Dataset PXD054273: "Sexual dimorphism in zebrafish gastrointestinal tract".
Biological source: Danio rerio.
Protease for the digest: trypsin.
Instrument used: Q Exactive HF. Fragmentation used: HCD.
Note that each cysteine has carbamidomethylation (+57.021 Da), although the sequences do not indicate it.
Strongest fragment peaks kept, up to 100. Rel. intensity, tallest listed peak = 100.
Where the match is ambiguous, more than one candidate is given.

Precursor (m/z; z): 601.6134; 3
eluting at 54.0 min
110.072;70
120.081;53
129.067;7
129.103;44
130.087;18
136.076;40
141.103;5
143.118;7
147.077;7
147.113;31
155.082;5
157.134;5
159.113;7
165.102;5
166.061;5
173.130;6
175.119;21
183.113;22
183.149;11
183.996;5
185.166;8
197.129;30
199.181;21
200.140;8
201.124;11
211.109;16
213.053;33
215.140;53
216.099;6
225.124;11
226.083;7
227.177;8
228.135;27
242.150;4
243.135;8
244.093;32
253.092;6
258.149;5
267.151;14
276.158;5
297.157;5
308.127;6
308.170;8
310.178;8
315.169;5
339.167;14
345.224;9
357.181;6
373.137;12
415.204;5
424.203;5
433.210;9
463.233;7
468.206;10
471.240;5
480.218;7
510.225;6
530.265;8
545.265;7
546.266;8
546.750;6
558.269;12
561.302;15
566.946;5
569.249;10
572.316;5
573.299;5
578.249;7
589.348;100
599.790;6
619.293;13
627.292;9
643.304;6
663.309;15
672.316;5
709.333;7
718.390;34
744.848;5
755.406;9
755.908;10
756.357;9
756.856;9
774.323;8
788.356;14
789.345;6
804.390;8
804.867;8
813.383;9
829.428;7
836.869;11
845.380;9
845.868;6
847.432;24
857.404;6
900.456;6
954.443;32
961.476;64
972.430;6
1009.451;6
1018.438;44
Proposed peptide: LNSYGIHPFYMGM(+15.99)EK 80%; alternatively LNSYGIHPFYM(+15.99)GMEK 15%
The fragments leave the site open.
Neutral mass: 1801.818 Da
Annotation, assuming the first:
- y1, 147.113
- y2, 276.158
- y4, 480.218
- y6, 774.323
- y8, 1018.438
- y9 2+, 578.249
- y11 2+, 663.309
- y12 2+, 744.848
- y13 2+, 788.356
- y14 2+, 845.380
- b2, 228.135
- b3, 315.169
- y1-H2O, 129.103
- y1-NH3, 130.087
- y2-H2O, 258.149
- y8-CH4SO, 954.443
- y9-H2O 2+, 569.249
- y13-CH4SO 2+, 756.357
- y14-CH4SO 2+, 813.383
- y14-NH3 2+, 836.869
- b2-NH3, 211.109
- b3-H2O, 297.157
- b8-NH3 2+, 433.210
- a2, 200.140
- internal SYG, 308.127
- internal YGIH, 471.240
- Imm-H, 110.072
- Imm-F, 120.081
- Imm-Y, 136.076
- y13-CH4SO 2+ isotope, 756.856